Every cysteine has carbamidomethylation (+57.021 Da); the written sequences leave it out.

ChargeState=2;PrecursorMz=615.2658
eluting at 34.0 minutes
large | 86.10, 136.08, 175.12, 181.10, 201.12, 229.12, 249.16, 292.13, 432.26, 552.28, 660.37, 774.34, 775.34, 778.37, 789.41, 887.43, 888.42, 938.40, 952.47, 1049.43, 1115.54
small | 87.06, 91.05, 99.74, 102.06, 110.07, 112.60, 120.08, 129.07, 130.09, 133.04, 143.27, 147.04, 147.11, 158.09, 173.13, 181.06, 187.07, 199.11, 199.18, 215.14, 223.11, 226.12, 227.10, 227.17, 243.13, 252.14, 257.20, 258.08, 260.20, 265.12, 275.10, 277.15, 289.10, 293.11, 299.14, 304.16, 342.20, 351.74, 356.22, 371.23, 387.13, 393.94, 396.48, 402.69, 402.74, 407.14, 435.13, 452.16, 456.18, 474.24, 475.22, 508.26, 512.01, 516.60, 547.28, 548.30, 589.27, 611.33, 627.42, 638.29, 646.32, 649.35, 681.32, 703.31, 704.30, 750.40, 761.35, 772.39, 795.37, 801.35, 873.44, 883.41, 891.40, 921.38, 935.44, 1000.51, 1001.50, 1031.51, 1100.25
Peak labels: 175.12 y1 | 304.16 y2 | 552.28 y4 | 681.32 y5 | 778.37 y6 | 938.40 y7 | 292.13 b2 | 452.16 b3 | 158.09 y1-NH3 | 761.35 y6-NH3 | 921.38 y7-NH3 | 1049.43 y8-NH3 | 275.10 b2-NH3 | 435.13 b3-NH3 | 199.11 int. PE-CO | 227.10 int. PE | 289.10 int. QC | 387.13 int. CPE | 102.06 imm. E | 120.08 imm. F | 133.04 imm. C(cam) | 136.08 imm. Y
Likeliest peptide: YQCPETFER [secure, 99%]
Modified residues: only the fixed ones
Calculated monoisotopic mass: 1228.5183 Da
Error: -1.0 ppm
Backbone bonds with an ion: 6 of 8
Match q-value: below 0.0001
Organism: Schistosoma mansoni
Neutral mass: 1228.517 Da
Order taken from the database: Y1-Q2, T6-F7
Probably mixed in: IYYELDKER, charge 2, m/z 614.81; its peaks: 277.15 b2 | 432.26 y3 | 547.28 y4 | 660.37 y5 | 789.41 y6 | 952.47 y7 | 1115.54 y8

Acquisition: The sample was obtained from Schistosoma mansoni. Experimental condition: material: esophageal fragment of adult worm; time: adult, 45 days after mouse infection. Proteolysis was carried out with trypsin. The instrument in this experiment was Q Exactive HF.